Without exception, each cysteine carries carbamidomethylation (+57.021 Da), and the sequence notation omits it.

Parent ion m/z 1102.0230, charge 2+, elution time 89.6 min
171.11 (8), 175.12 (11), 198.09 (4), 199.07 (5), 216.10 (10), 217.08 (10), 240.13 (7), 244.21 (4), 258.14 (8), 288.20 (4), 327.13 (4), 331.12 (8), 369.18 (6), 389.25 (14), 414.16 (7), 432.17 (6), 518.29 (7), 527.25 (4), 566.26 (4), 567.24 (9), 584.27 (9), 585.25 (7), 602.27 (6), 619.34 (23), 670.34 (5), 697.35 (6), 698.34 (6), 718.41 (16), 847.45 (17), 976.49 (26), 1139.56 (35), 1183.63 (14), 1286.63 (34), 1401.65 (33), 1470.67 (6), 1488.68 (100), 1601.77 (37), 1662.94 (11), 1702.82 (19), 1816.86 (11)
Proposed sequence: GLSENTLSDFYEEVTETLR
Assignment confidence: 99%
Other contenders: none found
Modified residues: none; Elemental formula: C95H147N23O37; Monoisotopic mass: 2202.0328 Da; Precursor mass error: -0.6 ppm; Intensity explained: 89%; Cleavages seen: 17 of 18; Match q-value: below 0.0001; Protein match: Uncharacterized protein (EHI_151280, C4LSH1); Protein positions: 296-314; Taxon: Entamoeba histolytica; Neutral mass: 2202.031 Da; Residues the ladder does not order: G1-L2
Annotated peaks: {"171.11": "b(2)", "175.12": "y(1)", "198.09": "int. NT-H2O", "199.07": "int. SE-H2O", "216.10": "int. NT", "217.08": "int. SE", "240.13": "b(3)-H2O", "258.14": "b(3)", "288.20": "y(2)", "331.12": "int. SEN", "369.18": "b(4)-H2O", "389.25": "y(3)", "432.17": "int. SENT", "518.29": "y(4)", "584.27": "b(6)-H2O", "585.25": "b(6)-NH3", "602.27": "b(6)", "619.34": "y(5)", "697.35": "b(7)-H2O", "698.34": "b(7)-NH3", "718.41": "y(6)", "847.45": "y(7)", "976.49": "y(8)", "1139.56": "y(9)", "1286.63": "y(10)", "1401.65": "y(11)", "1470.67": "y(12)-H2O", "1488.68": "y(12)", "1601.77": "y(13)", "1702.82": "y(14)", "1816.86": "y(15)"}

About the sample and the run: organism=Entamoeba histolytica HM-1:IMSS. The sample: strain: HM-1:IMSS; material: trophozoites; genotype: empty vector (pEhEx-HA mock); treatment: DSP crosslinking; medium: BIS medium; extract: anti-HA co-immunoprecipitation eluate. The proteins underwent trypsin digestion. For these measurements the instrument was Orbitrap Fusion Lumos.